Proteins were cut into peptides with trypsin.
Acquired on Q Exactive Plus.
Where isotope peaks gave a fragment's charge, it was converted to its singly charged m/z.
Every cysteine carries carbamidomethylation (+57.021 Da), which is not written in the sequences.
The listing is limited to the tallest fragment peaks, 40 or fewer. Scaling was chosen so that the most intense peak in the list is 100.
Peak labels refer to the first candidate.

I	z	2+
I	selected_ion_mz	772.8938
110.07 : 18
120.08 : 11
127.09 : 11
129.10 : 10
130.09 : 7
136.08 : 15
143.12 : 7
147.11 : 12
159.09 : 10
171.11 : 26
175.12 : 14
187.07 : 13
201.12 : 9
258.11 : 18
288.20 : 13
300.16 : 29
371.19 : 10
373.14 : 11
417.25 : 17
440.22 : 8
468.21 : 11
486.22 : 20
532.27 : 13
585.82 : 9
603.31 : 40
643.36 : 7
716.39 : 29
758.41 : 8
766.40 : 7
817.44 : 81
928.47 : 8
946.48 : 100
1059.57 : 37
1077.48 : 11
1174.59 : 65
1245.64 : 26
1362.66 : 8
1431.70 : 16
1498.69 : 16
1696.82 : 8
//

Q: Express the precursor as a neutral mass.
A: It is 1543.773 Da, since (m/z − 1.00728) × 2 gives that value.

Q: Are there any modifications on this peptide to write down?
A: No, there is none to report.

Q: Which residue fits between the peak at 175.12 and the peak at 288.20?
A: Between the peaks lies a gap of 113.08, matching leucine or isoleucine (L/I), for which the residue mass is 113.08.

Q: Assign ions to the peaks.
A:
y1: 175.12
y2: 288.20
y3: 417.25
y4: 532.27
y5: 603.31
y6: 716.39
y7: 817.44
y8: 946.48
y9: 1059.57
y10: 1174.59
y11: 1245.64
y13: 1431.70
b2: 171.11
b3: 300.16
b4: 371.19
b5: 486.22
y8-18: 928.47
b5-18: 468.21
a2: 143.12
int GE: 187.07
int GEA: 258.11
int GEAD: 373.14

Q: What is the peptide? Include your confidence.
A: LGEADLETLADELR
Match probability: 99%
Close rivals: -

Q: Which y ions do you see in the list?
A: y1, y2, y3, y4, y5, y6, y7, y8, y9, y10, y11 and y13.

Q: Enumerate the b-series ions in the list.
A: b2, b3, b4 and b5.

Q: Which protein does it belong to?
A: 1-deoxy-D-xylulose-5-phosphate synthase (dxs, Q9KGU7), residues 30 to 43.